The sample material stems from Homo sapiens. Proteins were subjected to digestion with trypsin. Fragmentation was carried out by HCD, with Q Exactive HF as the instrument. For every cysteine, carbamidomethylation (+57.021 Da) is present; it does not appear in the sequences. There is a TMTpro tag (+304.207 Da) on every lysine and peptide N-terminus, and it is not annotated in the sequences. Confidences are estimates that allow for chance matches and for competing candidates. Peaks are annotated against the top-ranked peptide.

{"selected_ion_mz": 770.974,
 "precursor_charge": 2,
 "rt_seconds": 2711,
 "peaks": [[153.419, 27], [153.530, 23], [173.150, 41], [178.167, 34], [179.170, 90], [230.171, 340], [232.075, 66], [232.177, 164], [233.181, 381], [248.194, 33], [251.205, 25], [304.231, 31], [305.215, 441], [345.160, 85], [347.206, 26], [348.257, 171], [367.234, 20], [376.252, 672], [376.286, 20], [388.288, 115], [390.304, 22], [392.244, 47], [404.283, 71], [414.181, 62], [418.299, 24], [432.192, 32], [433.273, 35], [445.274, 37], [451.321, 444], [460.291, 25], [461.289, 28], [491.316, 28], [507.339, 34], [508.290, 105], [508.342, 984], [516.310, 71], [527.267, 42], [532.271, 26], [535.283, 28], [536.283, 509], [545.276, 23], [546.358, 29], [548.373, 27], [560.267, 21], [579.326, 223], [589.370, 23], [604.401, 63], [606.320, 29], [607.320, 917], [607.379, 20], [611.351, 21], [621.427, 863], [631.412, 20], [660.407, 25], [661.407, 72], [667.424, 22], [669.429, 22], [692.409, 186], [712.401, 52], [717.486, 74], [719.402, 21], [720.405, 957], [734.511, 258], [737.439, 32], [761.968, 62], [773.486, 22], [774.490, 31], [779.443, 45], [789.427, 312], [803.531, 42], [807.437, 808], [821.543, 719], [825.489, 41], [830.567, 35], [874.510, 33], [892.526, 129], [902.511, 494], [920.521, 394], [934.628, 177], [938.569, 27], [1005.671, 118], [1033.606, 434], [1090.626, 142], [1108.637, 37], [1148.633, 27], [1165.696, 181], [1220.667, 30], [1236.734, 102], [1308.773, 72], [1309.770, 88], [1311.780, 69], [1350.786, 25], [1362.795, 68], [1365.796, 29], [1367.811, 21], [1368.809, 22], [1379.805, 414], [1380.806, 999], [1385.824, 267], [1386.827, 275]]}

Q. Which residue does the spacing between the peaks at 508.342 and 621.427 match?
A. The peaks are 113.085 apart, matching leucine or isoleucine (L/I) with residue mass 113.084.

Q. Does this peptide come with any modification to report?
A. No modifications to list.

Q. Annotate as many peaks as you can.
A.
mz,ion
451.321,y1 +K
508.342,y2 +G
621.427,y3 +L
734.511,y4 +I
821.543,y5 +S
934.628,y6 +I
1005.671,y7 +A
1165.696,y8 +C
376.252,b1 +A
536.283,b2 +C
607.320,b3 +A
720.405,b4 +I
807.437,b5 +S
920.521,b6 +I
1033.606,b7 +L
1090.626,b8 +G
491.316,y2-NH3
604.401,y3-NH3
717.486,y4-NH3
803.531,y5-H2O
789.427,b5-H2O
902.511,b6-H2O
348.257,a1
508.290,a2
579.326,a3
692.409,a4
779.443,a5
892.526,a6
761.968,precursor-H2O²⁺
232.075,internal-CA
345.160,internal-CAI
432.192,internal-CAIS
305.215,whole tag

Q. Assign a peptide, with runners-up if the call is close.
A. ACAISILGK
Estimated confidence: very strong
Other contenders: none

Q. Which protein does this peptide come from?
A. L-lactate dehydrogenase B chain (LDHB, P07195), residues 35 to 43.

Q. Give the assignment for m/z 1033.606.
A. For m/z 1033.606, the assignment is b7: the first 7 residues (ACAISIL), charge 1+.